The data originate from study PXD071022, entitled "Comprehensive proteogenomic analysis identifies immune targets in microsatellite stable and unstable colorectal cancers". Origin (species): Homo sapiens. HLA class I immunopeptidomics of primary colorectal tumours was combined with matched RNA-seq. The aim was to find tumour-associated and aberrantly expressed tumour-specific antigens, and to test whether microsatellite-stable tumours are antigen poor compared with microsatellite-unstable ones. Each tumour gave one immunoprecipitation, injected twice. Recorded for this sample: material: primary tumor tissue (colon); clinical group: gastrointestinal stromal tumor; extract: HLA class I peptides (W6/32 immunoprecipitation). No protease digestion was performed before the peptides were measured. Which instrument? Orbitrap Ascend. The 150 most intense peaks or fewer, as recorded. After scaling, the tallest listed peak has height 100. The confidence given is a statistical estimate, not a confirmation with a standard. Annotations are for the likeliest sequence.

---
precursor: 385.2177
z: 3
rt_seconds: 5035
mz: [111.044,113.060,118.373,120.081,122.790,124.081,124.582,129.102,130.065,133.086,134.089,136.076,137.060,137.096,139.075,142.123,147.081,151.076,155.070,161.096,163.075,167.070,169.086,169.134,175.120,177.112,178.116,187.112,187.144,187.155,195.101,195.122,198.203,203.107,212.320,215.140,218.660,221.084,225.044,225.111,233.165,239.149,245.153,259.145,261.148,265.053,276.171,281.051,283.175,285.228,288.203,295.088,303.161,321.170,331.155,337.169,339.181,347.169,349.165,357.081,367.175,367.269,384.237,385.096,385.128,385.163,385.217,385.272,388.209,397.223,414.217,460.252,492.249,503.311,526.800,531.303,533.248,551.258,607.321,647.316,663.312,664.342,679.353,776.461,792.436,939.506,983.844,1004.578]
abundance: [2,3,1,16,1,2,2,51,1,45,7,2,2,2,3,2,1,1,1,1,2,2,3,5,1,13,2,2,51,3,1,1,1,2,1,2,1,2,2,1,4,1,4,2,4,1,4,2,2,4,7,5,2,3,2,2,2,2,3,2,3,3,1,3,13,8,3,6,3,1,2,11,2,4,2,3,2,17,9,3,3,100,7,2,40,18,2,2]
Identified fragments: 120.081 imm(F); 187.144 a2+; 215.140 b2+; 276.171 int. FK; 288.203 y2+; 385.217 prec+++; 388.209 y7-NH3++; 460.252 y4+; 526.800 y9++; 607.321 y5+; 647.316 y6-NH3+; 664.342 y6+; 792.436 y7+; 939.506 y8+
Match: TLFKGFGDRL
Assignment confidence: 0.99
Mods: none
Monoisotopic mass: 1152.6291 Da
Mass error: +1.8 ppm
Matched intensity: 47%
Cleavages seen: 7 of 9
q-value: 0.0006
Neutral mass: 1152.631 Da
Order taken from the database: G7-D8, R9-L10